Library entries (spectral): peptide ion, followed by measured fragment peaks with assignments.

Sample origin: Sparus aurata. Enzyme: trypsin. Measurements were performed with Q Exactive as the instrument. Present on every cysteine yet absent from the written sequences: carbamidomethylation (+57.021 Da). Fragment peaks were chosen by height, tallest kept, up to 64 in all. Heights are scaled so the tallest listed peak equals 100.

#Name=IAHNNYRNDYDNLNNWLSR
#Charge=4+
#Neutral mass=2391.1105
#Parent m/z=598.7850
170.060 (7)
173.128 (8) [internal-LS-CO]
175.118 (42) [y1]
183.112 (7) [internal-LS-H2O]
183.149 (13)
185.128 (10) [b2]
199.180 (17)
200.139 (7) [internal-NL-CO]
201.123 (13) [internal-LS]
209.103 (17) [internal-AH]
211.143 (8)
212.066 (7)
227.175 (11)
228.133 (12) [internal-NL]
229.093 (8) [internal-NN]
235.118 (9)
245.124 (13) [y2-NH3]
252.108 (9) [internal-HN]
262.150 (62) [y2]
272.647 (9) [y4-NH3++]
322.186 (29) [b3]
325.186 (9)
375.234 (100) [y3]
408.234 (42)
457.696 (10)
468.267 (12)
493.215 (7)
544.240 (11)
544.492 (11)
549.756 (29) [b9++]
561.313 (53) [y4]
581.350 (10)
596.740 (24)
631.289 (11) [b10++]
645.248 (7)
653.762 (31)
658.329 (13) [y5-NH3]
659.381 (22)
675.355 (64) [y5]
680.288 (11) [b11-NH3++]
680.782 (7)
688.800 (56) [b11++]
700.374 (8)
731.823 (8)
732.387 (9)
735.376 (8)
737.310 (17) [b12-NH3++]
745.821 (83) [b12++]
755.346 (12)
772.372 (29) [y6-NH3]
772.465 (22)
789.398 (54) [y6]
795.420 (9)
800.367 (9)
802.364 (13) [b13++]
815.461 (17)
851.372 (7)
859.390 (7) [b14++]
871.531 (7)
907.896 (7) [b15-NH3++]
941.373 (9)
972.585 (28)
1055.414 (19)
1169.455 (14)
How sure: very strong, 99%